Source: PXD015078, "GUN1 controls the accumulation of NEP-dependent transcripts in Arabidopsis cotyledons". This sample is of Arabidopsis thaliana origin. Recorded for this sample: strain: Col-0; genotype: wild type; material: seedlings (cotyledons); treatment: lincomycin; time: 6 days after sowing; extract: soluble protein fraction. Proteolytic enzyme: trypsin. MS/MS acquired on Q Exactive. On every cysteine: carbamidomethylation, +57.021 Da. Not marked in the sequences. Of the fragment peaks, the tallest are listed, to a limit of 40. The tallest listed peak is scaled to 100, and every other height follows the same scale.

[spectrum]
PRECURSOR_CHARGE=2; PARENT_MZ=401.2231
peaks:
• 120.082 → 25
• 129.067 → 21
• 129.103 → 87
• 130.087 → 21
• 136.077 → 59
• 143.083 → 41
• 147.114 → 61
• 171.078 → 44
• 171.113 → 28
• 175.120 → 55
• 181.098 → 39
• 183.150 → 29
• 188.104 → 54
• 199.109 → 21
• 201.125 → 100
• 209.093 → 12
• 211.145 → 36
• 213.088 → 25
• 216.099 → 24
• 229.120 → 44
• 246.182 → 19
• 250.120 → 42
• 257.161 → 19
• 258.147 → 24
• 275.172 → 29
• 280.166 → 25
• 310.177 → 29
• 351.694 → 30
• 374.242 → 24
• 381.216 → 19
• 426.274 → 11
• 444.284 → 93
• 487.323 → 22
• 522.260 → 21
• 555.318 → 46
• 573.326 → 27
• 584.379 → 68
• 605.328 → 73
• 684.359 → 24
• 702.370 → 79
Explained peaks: y1 +K (147.11) | y2 +V (246.18) | y4 +PT (444.28) | y5 +E (573.33) | y6 +E (702.37) | y6^2 (351.69) | b2 +VE (229.12) | y1-H2O (129.10) | y1-NH3 (130.09) | y4-H2O (426.27) | y5-H2O (555.32) | y6-H2O (684.36) | a2 (201.13)
Top candidate: VEEPTVK
Est. probability: 99%
Alternatives: -
Mods: none | Calculated mass: 800.4280 Da | Intensity explained: 41% | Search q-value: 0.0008 | Measured neutral mass: 800.432 Da